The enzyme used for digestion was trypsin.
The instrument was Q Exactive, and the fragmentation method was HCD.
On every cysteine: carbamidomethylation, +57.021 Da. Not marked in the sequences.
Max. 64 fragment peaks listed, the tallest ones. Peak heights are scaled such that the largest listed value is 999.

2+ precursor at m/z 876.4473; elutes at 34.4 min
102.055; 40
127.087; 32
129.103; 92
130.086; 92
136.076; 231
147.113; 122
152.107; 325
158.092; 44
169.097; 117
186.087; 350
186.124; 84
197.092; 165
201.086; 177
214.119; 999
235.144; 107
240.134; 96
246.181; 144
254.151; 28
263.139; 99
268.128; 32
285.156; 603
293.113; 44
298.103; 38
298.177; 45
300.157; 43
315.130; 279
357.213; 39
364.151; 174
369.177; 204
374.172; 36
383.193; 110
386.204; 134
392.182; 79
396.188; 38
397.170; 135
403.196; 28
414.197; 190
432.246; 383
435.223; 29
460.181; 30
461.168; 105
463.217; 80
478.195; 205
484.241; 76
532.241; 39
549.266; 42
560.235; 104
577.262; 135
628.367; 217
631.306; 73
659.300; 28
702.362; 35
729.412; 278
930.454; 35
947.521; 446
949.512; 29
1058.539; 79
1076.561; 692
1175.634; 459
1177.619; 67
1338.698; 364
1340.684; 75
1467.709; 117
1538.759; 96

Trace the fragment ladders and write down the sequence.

The 2+ precursor ion, m/z 876.4473, has neutral mass 1750.880 Da.

Reading from the C-terminal end, the y series starts at water plus a proton (19.018):
y1 147.113: +128.095 = K
y2 246.181: +99.068 = V
y? 432.246: +186.065 = maybe W, or A + D, or E + G; order not shown
y? 628.367: +196.121 = maybe P + V; order not shown
y? 729.412: +101.045 = T
y? 947.521: +218.109 = maybe A + F; order not shown
y? 1076.561: +129.040 = E
y? 1175.634: +99.073 = V
y? 1338.698: +163.064 = Y
y? 1538.759: +200.061 = maybe A + E; order not shown
MH+ minus the last y ion: 213.13 = maybe G + R, or N + V; order not shown

The b ions, taken from the N-terminus, build up from a proton (1.007):
b2 214.119: +213.112 = maybe G + R, or N + V; order not shown
b3 285.156: +71.037 = A
b4 414.197: +129.041 = E
b5 577.262: +163.065 = Y

These singly charged ions give only part of the sequence: {213.112}AEYVE{218.109}T{196.121}{186.065}VK.

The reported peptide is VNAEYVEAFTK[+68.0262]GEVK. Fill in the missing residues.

Gap 213.112 -> VN (213.111)
Gap 218.109 -> AF (218.106)
Gap 196.121 -> K[+68.0262] (196.121)
Gap 186.065 -> GE (186.064)
Calculated mass 1750.878 Da; observed 1750.880 Da.

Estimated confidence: 0.99
Assignments:
* 214.119 = b2
* 1076.561 = y9
* 285.156 = b3
* 1175.634 = y10
* 947.521 = y8
* 432.246 = y4
* 1338.698 = y11
* 186.087 = internal NA
* 315.130 = internal NAE
* 729.412 = y6
* 136.076 = Imm-Y
* 628.367 = y5
* 478.195 = internal NAEY
* 414.197 = b4
* 201.086 = internal AE
* 364.151 = internal AEY
* 197.092 = b2-17
* 246.181 = y2
* 397.170 = b4-17
* 577.262 = b5
* 386.204 = a4
* 147.113 = y1
* 383.193 = internal K[+68.0262]GE
* 235.144 = internal YV-28
* 560.235 = b5-17
* 263.139 = internal YV
* 1538.759 = y13
* 130.086 = y1-17
* 129.103 = y1-18
* 186.124 = a2
* 463.217 = internal AEYV
* 392.182 = internal EYV
* 484.241 = internal TK[+68.0262]GE
* 298.177 = internal TK[+68.0262]
* 293.113 = internal EY
* 158.092 = internal NA-28
* 300.157 = internal VEA
* 549.266 = a5
* 102.055 = Imm-E
* 357.213 = y3-18
* 396.188 = b4-18
* 374.172 = internal EYV-18
* 268.128 = b3-17
* 659.300 = b6-17
* 254.151 = internal K[+68.0262]G